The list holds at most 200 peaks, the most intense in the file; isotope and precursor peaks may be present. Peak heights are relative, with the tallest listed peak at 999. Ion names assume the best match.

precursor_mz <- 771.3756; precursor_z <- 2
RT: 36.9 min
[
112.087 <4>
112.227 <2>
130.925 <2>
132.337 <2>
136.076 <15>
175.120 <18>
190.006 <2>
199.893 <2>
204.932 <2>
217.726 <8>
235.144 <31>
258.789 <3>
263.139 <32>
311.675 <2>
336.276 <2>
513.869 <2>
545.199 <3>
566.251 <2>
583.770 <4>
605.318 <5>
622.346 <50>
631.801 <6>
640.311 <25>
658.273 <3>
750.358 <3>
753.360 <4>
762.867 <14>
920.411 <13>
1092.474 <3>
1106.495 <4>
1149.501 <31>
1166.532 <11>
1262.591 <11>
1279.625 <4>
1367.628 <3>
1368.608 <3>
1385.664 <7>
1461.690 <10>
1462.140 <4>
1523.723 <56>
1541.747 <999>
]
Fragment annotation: 175.120 [y1 +R] | 622.346 [y5] | 1166.532 [y11] | 583.770 [y11(2+)] | 1279.625 [y12 +I] | 640.311 [y12(2+)] | 263.139 [b2 +YV] | 920.411 [b9] | 1367.628 [b13] | 605.318 [y5-NH3] | 1092.474 [y10-NH3] | 1149.501 [y11-NH3] | 1262.591 [y12-NH3] | 631.801 [y12-NH3(2+)] | 235.144 [a2] | 762.867 [p-NH3(2+)] | 1541.747 [p] | 112.087 [immonium R-NH3] | 136.076 [immonium Y]
Best match: YVIGGSNNDAGYRR - 90%
Mods: none; Error: -1.0 ppm; Intensity explained: 91%; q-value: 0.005; Order taken from the database: Y1-V2, G4-D9, A10-R13

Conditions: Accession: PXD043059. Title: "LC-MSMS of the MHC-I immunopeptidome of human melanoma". This sample is of Homo sapiens origin. Conditions of this sample: extract: MHC class I immunoprecipitated peptides. The peptides were not produced by a protease digestion step. Measurements were performed with orbitrap as the instrument.